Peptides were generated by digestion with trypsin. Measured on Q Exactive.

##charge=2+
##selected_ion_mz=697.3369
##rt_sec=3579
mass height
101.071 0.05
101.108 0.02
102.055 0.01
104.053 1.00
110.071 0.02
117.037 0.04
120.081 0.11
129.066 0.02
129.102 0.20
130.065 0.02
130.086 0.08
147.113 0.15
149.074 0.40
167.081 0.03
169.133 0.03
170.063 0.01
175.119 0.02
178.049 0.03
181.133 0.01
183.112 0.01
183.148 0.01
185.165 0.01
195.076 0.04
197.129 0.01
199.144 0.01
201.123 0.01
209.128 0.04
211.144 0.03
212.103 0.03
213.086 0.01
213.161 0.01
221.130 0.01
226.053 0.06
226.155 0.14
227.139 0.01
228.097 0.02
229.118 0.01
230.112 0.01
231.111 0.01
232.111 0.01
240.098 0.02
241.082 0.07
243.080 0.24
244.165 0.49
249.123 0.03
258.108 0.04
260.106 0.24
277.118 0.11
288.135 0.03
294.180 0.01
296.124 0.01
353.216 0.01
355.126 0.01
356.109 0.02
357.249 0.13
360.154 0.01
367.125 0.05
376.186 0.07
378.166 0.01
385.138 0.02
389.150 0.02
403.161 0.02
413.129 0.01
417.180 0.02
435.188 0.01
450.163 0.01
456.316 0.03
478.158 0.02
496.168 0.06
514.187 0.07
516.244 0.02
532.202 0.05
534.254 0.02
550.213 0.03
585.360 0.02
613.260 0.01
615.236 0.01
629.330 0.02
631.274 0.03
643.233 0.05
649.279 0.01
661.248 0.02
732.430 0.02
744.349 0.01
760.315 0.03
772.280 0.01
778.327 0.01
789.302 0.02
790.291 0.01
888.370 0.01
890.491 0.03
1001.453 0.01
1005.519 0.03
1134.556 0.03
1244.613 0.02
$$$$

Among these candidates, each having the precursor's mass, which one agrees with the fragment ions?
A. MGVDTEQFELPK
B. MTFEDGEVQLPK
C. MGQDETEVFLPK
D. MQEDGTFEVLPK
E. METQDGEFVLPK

Answer: D
b and y ions matched: 5 for A, 3 for B, 4 for C, 11 for D and 5 for E.

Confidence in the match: firm
Marked peaks: 101.07 = Imm-Q, 101.11 = Imm-K, 102.06 = Imm-E, 104.05 = Imm-M, 120.08 = Imm-F, 129.10 = y1-H2O, 130.09 = y1-NH3, 147.11 = y1, 183.15 = internal LP-CO, 185.17 = internal VL-CO, 201.12 = internal EV-CO, 211.14 = internal LP, 213.16 = internal VL, 221.13 = internal TF-CO, 226.16 = y2-H2O, 227.14 = y2-NH3, 229.12 = internal EV, 230.11 = internal QE-CO, 231.11 = internal TF-H2O, 232.11 = a2, 240.10 = internal QE-H2O, 243.08 = b2-NH3, 244.17 = y2, 249.12 = internal TF, 258.11 = internal QE, 260.11 = b2, 277.12 = internal FE, 357.25 = y3, 360.15 = internal TFE-H2O, 376.19 = internal FEV, 378.17 = internal TFE, 389.15 = b3, 435.19 = internal GTFE, 456.32 = y4, 585.36 = y5, 732.43 = y6, 890.49 = y8, 1005.52 = y9, 1134.56 = y10, 1244.61 = y11-H2O